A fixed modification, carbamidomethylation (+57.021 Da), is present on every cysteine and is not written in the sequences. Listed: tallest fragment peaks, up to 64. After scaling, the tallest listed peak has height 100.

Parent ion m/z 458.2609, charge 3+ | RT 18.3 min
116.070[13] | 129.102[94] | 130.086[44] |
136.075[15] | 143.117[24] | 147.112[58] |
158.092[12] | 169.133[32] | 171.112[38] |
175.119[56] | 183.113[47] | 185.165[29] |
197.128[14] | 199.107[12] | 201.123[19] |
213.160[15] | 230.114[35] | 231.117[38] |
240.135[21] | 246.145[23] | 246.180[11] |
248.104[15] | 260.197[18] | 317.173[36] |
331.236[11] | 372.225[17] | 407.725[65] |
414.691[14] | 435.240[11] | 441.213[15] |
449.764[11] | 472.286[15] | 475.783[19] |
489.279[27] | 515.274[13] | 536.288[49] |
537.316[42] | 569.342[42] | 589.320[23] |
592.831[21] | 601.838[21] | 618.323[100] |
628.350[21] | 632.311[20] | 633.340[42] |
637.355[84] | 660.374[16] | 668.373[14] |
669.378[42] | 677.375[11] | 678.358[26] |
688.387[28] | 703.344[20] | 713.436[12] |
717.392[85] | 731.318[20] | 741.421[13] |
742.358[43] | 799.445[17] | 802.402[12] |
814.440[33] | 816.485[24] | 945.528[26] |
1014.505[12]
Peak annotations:
147.112 y1
260.197 y2
331.236 y3
589.320 y5
688.387 y6
816.485 y7
945.528 y8
537.316 y9++
601.838 y10++
637.355 y11++
171.112 b2
129.102 y1-H2O
130.086 y1-NH3
592.831 y10-H2O++
628.350 y11-H2O++
143.117 a2
Match: VAEKEKVEEALK (prob. 99%)
Monoisotopic mass: 1371.7609 Da
Error: -0.1 ppm
Cleavages seen: 10 of 11
Species: Pisum sativum
Observed mass: 1371.761 Da
Likely interfering peptide: TPVENSLR (2+, m/z 458.25): y1 175.119, b2 199.107, y4 489.279, y5 618.323, y6 717.392, y7 814.440

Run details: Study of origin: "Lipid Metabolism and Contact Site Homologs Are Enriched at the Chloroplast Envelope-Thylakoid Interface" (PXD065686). The sample under study is from Lathyrus oleraceus. Conditions of this sample: material: chloroplast membrane fraction; extract: sucrose gradient membrane fraction, in-gel tryptic digest. Proteins were proteolysed with trypsin. Data acquired on Orbitrap Eclipse.